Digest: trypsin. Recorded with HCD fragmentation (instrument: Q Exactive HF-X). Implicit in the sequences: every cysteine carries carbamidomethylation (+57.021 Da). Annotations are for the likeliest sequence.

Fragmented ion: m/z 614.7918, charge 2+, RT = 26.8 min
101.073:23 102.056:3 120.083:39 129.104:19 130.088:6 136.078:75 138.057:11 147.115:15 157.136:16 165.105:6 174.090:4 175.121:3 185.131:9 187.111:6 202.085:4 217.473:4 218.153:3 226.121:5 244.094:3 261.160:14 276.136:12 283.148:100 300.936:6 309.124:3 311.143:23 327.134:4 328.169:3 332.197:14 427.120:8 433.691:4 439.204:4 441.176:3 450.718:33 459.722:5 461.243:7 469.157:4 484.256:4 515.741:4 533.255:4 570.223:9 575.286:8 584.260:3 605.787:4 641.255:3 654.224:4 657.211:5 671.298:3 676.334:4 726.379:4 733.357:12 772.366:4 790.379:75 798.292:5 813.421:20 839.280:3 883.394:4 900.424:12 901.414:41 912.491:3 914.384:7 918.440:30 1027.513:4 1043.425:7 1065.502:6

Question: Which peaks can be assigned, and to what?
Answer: y1 at 147.115; y2 at 261.160; y3 at 332.197; y4 at 461.243; y5 at 575.286; y6 at 676.334; y7 at 733.357; y8 at 790.379; y9 at 918.440; y9²⁺ at 459.722; y10 at 1065.502; y10²⁺ at 533.255; b2 at 311.143; b3 at 439.204; y1-H2O at 129.104; y1-NH3 at 130.088; y8-H2O at 772.366; y9-H2O at 900.424; y9-NH3 at 901.414; y9-H2O²⁺ at 450.718; a2 at 283.148; parent-H2O²⁺ at 605.787; int(NE) at 244.094; int(FQ) at 276.136; immonium Q at 101.073; immonium E at 102.056; immonium F at 120.083; immonium Y at 136.078

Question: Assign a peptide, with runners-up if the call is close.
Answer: YFQGGTNEANK
Estimated probability: 0.99

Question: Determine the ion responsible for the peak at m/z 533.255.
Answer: That's y10²⁺ at m/z 533.255, in other words the last 10 residues (FQGGTNEANK), charge 2+.

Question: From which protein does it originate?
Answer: Inosine-5'-monophosphate dehydrogenase (guaB, A0A2R8A4L3, Carnobacterium divergens), residues 407 to 417 (shared; other genes: 1).